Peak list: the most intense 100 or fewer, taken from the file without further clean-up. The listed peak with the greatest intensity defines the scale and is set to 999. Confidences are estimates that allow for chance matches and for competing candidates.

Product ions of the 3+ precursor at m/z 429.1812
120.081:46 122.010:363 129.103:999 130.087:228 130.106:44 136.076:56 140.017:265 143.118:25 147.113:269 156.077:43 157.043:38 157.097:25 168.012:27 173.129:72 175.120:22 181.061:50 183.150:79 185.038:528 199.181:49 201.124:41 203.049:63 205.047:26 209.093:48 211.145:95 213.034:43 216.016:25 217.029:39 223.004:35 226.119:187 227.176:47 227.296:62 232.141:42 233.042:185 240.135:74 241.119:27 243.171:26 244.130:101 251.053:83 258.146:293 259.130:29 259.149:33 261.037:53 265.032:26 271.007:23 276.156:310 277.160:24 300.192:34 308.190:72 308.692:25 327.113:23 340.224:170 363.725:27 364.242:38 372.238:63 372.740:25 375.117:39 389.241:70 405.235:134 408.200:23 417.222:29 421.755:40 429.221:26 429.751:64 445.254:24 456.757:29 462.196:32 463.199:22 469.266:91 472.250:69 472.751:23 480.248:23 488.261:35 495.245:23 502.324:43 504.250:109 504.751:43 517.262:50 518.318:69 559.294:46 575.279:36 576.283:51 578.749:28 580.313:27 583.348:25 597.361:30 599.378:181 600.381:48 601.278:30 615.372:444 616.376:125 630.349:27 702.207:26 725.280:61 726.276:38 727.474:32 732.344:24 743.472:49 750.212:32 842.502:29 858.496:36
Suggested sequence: EC(+45.99)C(+45.99)DKP(+15.99)LLEK
Confidence: leaning, 65%
Ion assignments: 147.113 (y1 +K), 276.156 (y2 +E), 389.241 (y3 +L), 502.324 (y4 +L), 615.372 (y5 +P(+15.99)), 308.190 (y5++), 743.472 (y6 +K), 372.238 (y6++), 858.496 (y7 +D), 504.250 (y8++ +C(+45.99)), 578.749 (y9++ +C(+45.99)), 129.103 (y1-H2O), 130.087 (y1-NH3), 258.146 (y2-H2O), 259.130 (y2-NH3), 597.361 (y5-H2O), 363.725 (y6-NH3++), 495.245 (y8-H2O++), 261.037 (b2-H2O), 251.053 (a2), 340.224 (int. P(+15.99)LL), 469.266 (int. P(+15.99)LLE), 130.106 (y1-H2O 13C), 259.149 (y2-H2O 13C), 277.160 (y2 13C), 308.692 (y5++ 13C), 372.740 (y6++ 13C), 504.751 (y8++ 13C), 616.376 (y5 13C)

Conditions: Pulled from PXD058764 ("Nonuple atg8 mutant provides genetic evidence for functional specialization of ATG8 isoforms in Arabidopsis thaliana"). The sample material stems from Arabidopsis thaliana. Sample conditions: strain: Col-0; material: seedlings, 7-day-old; extract: streptavidin pull-down of biotinylated proteins, on-bead trypsin digest. Digestion: trypsin. Note that the data were acquired on Orbitrap Exploris 480 with HCD fragmentation.